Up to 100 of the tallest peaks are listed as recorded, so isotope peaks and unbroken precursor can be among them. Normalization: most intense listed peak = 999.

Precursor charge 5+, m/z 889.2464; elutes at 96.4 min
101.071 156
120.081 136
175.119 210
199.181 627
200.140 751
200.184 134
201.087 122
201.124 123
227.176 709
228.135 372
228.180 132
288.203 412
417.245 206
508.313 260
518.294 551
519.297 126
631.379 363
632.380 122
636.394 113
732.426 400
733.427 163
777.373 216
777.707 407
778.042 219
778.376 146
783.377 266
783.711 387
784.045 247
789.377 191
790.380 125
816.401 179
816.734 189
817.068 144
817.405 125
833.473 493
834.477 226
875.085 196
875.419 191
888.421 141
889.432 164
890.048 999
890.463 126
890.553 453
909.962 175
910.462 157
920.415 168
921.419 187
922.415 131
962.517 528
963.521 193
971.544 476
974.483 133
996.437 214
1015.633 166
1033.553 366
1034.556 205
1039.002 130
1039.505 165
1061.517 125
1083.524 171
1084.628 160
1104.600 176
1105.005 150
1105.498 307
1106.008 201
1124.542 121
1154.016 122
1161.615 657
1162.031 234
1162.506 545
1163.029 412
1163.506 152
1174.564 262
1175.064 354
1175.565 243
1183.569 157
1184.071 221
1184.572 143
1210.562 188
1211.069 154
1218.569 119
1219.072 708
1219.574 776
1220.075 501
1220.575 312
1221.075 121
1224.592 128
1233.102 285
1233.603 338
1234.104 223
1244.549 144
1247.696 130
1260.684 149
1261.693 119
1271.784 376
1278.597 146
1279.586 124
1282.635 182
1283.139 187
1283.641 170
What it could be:
#1 KNREELDKYWSQQIEESTTVVTTQSAEVGAAETTLTELR selected as M+1 [90%]
PTMs: none; Theoretical neutral mass: 4440.1932 Da; Cleavages seen: 18 of 38; Source protein: Keratin, type I cytoskeletal 18 (KRT18, P05783); Protein's organism: Homo sapiens; Neutral mass: 4441.196 Da (M+1 peak); Order not fixed by the main ion series: K1-I14, S17-T19, T22-E27
Interpreted peaks: 101.071 (immonium Q), 175.119 (y1+), 228.135 (int VGA), 288.203 (y2+), 417.245 (y3+), 518.294 (y4+), 519.297 (y4+ M+1), 631.379 (y5+), 632.380 (y5+ M+1), 732.426 (y6+), 733.427 (y6+ M+1), 833.473 (y7+), 834.477 (y7+ M+1), 909.962 (b14++), 910.462 (b14++ M+1), 962.517 (y8+), 963.521 (y8+ M+1), 974.483 (b15++), 1033.553 (y9+), 1034.556 (y9+ M+1), 1039.002 (b16++), 1039.505 (b16++ M+1), 1104.600 (y10+), 1161.615 (y11+), 1174.564 (b19-H2O++), 1175.064 (b19-H2O++ M+1), 1175.565 (b19-H2O++ M+2), 1183.569 (b19++), 1184.071 (b19++ M+1), 1184.572 (b19++ M+2), 1233.102 (b20++), 1233.603 (b20++ M+1), 1234.104 (b20++ M+2), 1260.684 (y12+), 1261.693 (y12+ M+1), 1282.635 (b21++), 1283.139 (b21++ M+1), 1283.641 (b21++ M+2)

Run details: Sample: Homo sapiens. Sample details: material: kidney tissue; method: LC-MS/MS, Q Exactive HF. The proteins underwent trypsin digestion. The fragmentation method was HCD.